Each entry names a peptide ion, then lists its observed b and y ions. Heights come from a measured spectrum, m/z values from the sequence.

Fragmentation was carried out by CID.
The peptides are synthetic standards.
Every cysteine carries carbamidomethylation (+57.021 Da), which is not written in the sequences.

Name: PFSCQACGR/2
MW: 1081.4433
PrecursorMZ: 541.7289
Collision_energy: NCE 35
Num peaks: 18
175.119 21 y1
232.140 41 y2
245.128 175 b2
332.160 82 b3
376.152 21 y6 2+
392.171 124 y3
419.668 41 y7 2+
463.208 165 y4
492.191 41 b4
493.203 103 y8 2+
591.267 113 y5
620.250 41 b5
691.287 31 b6
751.297 175 y6
838.329 999 y7
851.317 21 b7
908.339 10 b8
985.398 134 y8

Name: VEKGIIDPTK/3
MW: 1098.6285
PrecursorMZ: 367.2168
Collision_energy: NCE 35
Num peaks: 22
147.113 70 y1
173.110 120 y3 2+
229.118 240 b2
230.624 140 y4 2+
248.160 30 y2
264.163 60 b5 2+
287.166 200 y5 2+
320.705 170 b6 2+
345.213 999 y3
357.213 40 b3
378.219 470 b7 2+
414.235 20 b4
426.745 20 b8 2+
436.266 480 y8 2+
460.240 519 y4
477.269 90 b9 2+
500.787 619 y9 2+
527.319 430 b5
573.324 150 y5
640.403 60 b6
743.430 30 y7
755.430 40 b7

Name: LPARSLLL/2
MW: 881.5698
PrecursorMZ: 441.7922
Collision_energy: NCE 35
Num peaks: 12
132.102 70 y1
211.144 40 b2
245.186 160 y2
319.703 140 b6 2+
376.245 699 b7 2+
385.250 999 y7 2+
525.314 30 b5
601.403 20 y5
638.398 400 b6
672.440 200 y6
751.482 460 b7
769.493 160 y7

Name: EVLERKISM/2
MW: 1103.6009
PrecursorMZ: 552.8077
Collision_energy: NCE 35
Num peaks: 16
229.118 187 b2
237.090 500 y2
317.689 125 y5 2+
350.174 125 y3
434.766 812 b7 2+
438.752 999 y7 2+
471.245 125 b4
478.269 687 y4
488.286 500 y8 2+
627.346 125 b5
634.370 562 y5
755.441 437 b6
763.413 375 y6
868.525 562 b7
876.497 624 y7
955.557 62 b8

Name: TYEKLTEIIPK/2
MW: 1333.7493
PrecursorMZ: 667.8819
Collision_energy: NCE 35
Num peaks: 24
244.166 474 y2
265.118 85 b2
357.250 102 y3
368.697 17 b6 2+
394.161 68 b3
433.219 17 b7 2+
470.334 169 y4
471.305 102 y8 2+
522.256 85 b4
535.826 203 y9 2+
546.303 51 b9 2+
594.829 51 b10 2+
599.376 119 y5
617.358 271 y10 2+
635.340 457 b5
700.424 322 y6
736.388 85 b6
813.508 440 y7
865.430 152 b7
941.603 220 y8
978.514 220 b8
1070.646 186 y9
1091.598 999 b9
1188.651 51 b10

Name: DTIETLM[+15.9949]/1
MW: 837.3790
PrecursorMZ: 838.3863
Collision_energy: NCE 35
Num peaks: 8
279.137 89 y2
330.166 18 b3
380.185 232 y3
459.209 71 b4
509.228 196 y4
560.256 285 b5
622.312 107 y5
673.340 999 b6

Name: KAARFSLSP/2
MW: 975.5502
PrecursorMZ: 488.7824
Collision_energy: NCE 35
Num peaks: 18
203.103 120 y2
271.176 30 b3
316.187 20 y3
331.193 20 b6 2+
353.698 20 y6 2+
387.735 80 b7 2+
389.216 50 y7 2+
403.219 20 y4
424.735 30 y8 2+
427.278 50 b4
431.251 999 b8 2+
574.346 20 b5
661.378 10 b6
706.388 10 y6
774.462 170 b7
777.425 70 y7
848.462 190 y8
861.494 220 b8

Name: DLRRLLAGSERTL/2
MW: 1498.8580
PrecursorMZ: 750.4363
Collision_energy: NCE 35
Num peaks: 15
389.251 129 y3
558.330 64 y10 2+
605.325 32 y5
634.365 161 b11 2+
636.381 129 y11 2+
654.405 64 b5
662.347 161 y6
684.889 548 b12 2+
692.923 806 y12 2+
733.384 999 y7
846.468 32 y8
895.547 64 b8
959.552 97 y9
1111.622 64 b10
1115.653 64 y10

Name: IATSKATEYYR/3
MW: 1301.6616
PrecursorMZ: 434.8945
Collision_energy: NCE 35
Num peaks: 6
185.128 70 b2
465.738 10 y7 2+
501.246 30 y3
509.254 40 y8 2+
559.777 999 y9 2+
595.296 180 y10 2+

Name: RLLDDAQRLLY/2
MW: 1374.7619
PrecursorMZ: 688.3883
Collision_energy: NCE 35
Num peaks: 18
270.192 20 b2
295.165 20 y2
342.687 20 b6 2+
383.277 70 b3
406.717 20 b7 2+
484.767 280 b8 2+
498.303 899 b4
541.309 240 b9 2+
564.350 30 y4
597.851 260 b10 2+
613.330 959 b5
692.409 10 y5
763.446 999 y6
812.426 70 b7
878.473 809 y7
993.500 60 y8
1106.584 50 y9
1219.668 70 y10

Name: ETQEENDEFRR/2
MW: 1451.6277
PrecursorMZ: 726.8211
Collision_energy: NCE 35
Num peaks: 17
331.220 10 y2
359.156 30 b3
418.704 240 y6 2+
478.288 180 y3
483.225 290 y7 2+
488.199 60 b4
547.747 90 y8 2+
607.331 669 y4
611.776 60 y9 2+
617.241 60 b5
662.300 999 y10 2+
836.401 100 y6
846.311 120 b7
965.444 40 y7
975.354 20 b8
1094.486 10 y8
1278.523 170 b10

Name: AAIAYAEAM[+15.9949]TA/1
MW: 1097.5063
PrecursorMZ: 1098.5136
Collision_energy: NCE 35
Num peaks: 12
490.266 30 b5
538.218 40 y5
561.303 80 b6
609.255 90 y6
690.346 270 b7
761.383 420 b8
772.318 150 y7
843.355 100 y8
908.418 869 b9
956.439 50 y9
1009.466 999 b10
1027.476 70 y10

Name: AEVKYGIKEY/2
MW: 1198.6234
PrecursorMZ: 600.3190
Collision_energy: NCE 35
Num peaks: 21
182.081 20 y1
201.087 130 b2
300.155 50 b3
311.124 30 y2
428.250 90 b4
439.219 170 y3
445.261 20 b8 2+
450.745 50 y7 2+
500.279 999 y8 2+
509.782 410 b9 2+
552.303 30 y4
564.800 40 y9 2+
591.314 270 b5
609.324 80 y5
648.335 40 b6
761.419 230 b7
772.388 350 y6
889.514 210 b8
900.483 180 y7
999.551 110 y8
1018.557 20 b9

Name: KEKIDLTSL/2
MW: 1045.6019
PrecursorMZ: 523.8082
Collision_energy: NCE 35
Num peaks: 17
219.134 639 y2
258.145 98 b2
320.182 164 y3
364.221 16 b6 2+
386.240 115 b3
414.745 229 b7 2+
433.266 115 y4
458.261 426 b8 2+
499.324 197 b4
548.293 49 y5
614.351 410 b5
661.377 49 y6
727.435 491 b6
789.472 262 y7
828.483 999 b7
915.515 147 b8
918.514 622 y8